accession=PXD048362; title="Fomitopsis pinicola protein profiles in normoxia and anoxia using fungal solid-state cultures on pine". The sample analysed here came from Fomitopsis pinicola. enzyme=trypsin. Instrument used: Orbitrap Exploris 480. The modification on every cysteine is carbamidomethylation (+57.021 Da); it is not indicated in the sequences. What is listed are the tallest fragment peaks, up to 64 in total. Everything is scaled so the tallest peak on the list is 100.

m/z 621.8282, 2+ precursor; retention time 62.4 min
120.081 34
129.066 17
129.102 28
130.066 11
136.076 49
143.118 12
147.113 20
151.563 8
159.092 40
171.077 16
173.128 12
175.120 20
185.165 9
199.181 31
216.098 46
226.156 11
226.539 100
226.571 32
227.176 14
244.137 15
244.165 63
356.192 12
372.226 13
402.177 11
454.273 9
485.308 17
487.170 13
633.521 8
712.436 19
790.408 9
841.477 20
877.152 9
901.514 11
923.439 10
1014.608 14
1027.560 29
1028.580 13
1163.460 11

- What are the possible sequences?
  TNWENIAGLPK - 0.99

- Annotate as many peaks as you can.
  244.17 (y2), 216.10 (b2), 159.09 (imm. W), 1027.56 (y9), 129.10 (y1-18), 147.11 (y1), 841.48 (y8), 712.44 (y7), 485.31 (y5), 356.19 (internal NIAG), 402.18 (b3), 226.16 (y2-18)

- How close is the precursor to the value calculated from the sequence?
  By calculation the m/z is 621.8275, which means an error of +1.1 ppm.

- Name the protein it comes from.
  Sulfide:quinone oxidoreductase, mitochondrial (FOMPIDRAFT_148205, S8ESX1, Fomitopsis schrenkii), residues 146 to 156.

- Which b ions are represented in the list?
  b2 and b3.